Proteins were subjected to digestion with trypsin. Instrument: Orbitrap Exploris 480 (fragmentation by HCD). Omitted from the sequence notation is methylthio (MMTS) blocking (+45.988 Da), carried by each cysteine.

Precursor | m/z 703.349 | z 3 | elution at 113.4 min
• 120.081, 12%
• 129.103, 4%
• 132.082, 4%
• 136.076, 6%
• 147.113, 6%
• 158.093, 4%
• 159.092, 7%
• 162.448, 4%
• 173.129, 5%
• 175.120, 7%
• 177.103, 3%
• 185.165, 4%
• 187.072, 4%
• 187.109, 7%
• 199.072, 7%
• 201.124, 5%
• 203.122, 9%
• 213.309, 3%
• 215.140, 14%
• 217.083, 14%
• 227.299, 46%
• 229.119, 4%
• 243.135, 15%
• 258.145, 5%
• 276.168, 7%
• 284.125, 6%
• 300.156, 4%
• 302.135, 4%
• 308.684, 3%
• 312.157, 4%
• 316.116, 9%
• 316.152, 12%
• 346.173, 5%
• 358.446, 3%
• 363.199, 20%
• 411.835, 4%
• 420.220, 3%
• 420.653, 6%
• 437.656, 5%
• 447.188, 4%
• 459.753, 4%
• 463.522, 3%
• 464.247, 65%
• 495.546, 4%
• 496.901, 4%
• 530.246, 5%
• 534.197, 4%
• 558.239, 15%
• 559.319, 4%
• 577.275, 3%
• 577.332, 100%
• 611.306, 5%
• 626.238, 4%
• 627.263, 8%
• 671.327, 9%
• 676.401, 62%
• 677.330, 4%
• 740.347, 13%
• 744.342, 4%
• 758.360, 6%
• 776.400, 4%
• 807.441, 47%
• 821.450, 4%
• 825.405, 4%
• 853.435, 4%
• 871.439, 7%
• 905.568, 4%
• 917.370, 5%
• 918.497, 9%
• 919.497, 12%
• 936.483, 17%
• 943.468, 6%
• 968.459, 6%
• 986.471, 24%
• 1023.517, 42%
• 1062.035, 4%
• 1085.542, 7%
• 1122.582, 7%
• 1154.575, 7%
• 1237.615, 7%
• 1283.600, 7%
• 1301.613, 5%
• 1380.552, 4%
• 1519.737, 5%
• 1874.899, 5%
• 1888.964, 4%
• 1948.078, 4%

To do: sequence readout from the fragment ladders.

Neutral mass 2107.025 Da (precursor m/z 703.349, 3+).

y ions, from the C-terminus, starting at water plus a proton (19.018):
y1 175.120: +156.102 = R
y2 276.168: +101.048 = T
y3 363.199: +87.031 = S
y4 464.247: +101.048 = T
y5 577.332: +113.085 = L/I
y6 676.401: +99.069 = V
y7 807.441: +131.040 = M
y8 936.483: +129.042 = E
y9 1023.517: +87.034 = S
y10 1122.582: +99.065 = V
y11 1237.615: +115.033 = D
Difference between MH+ and the last y ion: 870.42 = a stretch that the mass alone does not identify

b ladder as read from the N-terminus, with a proton (1.007) as the base:
b2 243.135: +242.128 = a gap that fits E + L/I, or K + N (order open)
b3 300.156: +57.021 = G
b5 558.239: +258.083 = a gap consistent with E + E
b6 671.327: +113.088 = L/I
b7 758.360: +87.033 = S
b8 871.439: +113.079 = L/I
b9 986.471: +115.032 = D
b10 1085.542: +99.071 = V
b12 1301.613: +216.071 = a gap that fits D + T, or E + S (order open)

Sequence with mass gaps: [242.128 Da]G[258.083 Da]LSLDVSEMVLTSTR. Mass does not tell L from I, so L stands for either.

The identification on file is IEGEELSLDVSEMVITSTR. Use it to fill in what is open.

242.128: IE, 242.127 by calculation
258.083: EE, 258.085 by calculation
Peptide mass: 2107.035 Da (calculated).

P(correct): 0.99
Fragment assignments: 158.09 [y1-NH3] | 173.13 [int. LS-CO] | 175.12 [y1] | 187.07 [int. EG] | 187.11 [int. VS] | 199.07 [int. SE-H2O] | 201.12 [int. LS] | 215.14 [a2] | 217.08 [int. SE] | 229.12 [int. LD] | 243.14 [b2] | 276.17 [y2] | 284.13 [int. DVS-H2O] | 300.16 [b3] | 302.14 [int. DVS] | 316.12 [int. EGE] | 316.15 [int. SLD] | 346.17 [y3-NH3] | 363.20 [y3] | 464.25 [y4] | 530.25 [a5] | 558.24 [b5] | 559.32 [y5-H2O] | 577.33 [y5] | 671.33 [b6] | 676.40 [y6] | 740.35 [b7-H2O] | 758.36 [b7] | 807.44 [y7] | 853.44 [b8-H2O] | 871.44 [b8] | 936.48 [y8] | 968.46 [b9-H2O] | 986.47 [b9] | 1023.52 [y9] | 1085.54 [b10] | 1122.58 [y10] | 1237.62 [y11] | 1283.60 [b12-H2O] | 1301.61 [b12]